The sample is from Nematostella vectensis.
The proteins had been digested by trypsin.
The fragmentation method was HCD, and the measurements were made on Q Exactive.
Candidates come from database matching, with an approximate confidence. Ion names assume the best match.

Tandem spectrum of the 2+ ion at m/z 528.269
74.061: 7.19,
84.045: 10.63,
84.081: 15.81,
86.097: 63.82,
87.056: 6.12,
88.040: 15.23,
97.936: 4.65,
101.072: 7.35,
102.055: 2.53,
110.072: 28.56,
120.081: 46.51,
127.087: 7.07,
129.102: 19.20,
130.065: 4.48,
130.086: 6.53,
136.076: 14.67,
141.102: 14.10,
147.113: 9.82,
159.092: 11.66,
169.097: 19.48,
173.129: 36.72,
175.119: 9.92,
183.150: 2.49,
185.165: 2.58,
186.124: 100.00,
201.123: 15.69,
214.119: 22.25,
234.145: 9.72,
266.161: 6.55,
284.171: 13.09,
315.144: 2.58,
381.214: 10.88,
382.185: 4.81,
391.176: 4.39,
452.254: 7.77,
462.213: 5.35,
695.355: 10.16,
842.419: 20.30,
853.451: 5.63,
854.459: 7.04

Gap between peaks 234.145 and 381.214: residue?
The observed gap, 147.069, agrees with the residue mass of phenylalanine (F), 147.068.

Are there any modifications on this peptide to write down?
No, none.

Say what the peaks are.
y1: 147.113
y2: 234.145
y3: 381.214
y4: 452.254
y6: 695.355
y7: 842.419
b2: 214.119
y1-H2O: 129.102
y1-NH3: 130.086
a1: 87.056
a2: 186.124
int(GWA): 315.144
int(FGW): 391.176
int(FGWA): 462.213
K-NH3 immonium: 84.081
F immonium: 120.081
W immonium: 159.092

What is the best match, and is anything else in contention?
NVFGWAFSK
Estimated confidence: 0.99
Other candidates: none in contention

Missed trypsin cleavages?
No.

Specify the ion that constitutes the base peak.
The ion at m/z 186.124 is a2, corresponding to the first 2 residues (NV), charge 1+, minus CO.

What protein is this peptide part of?
Uncharacterized protein (NEMVEDRAFT_v1g241065, A7RVX8), residues 265 to 273 (other genes whose proteins hold it: 1).

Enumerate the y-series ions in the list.
y1, y2, y3, y4, y6 and y7.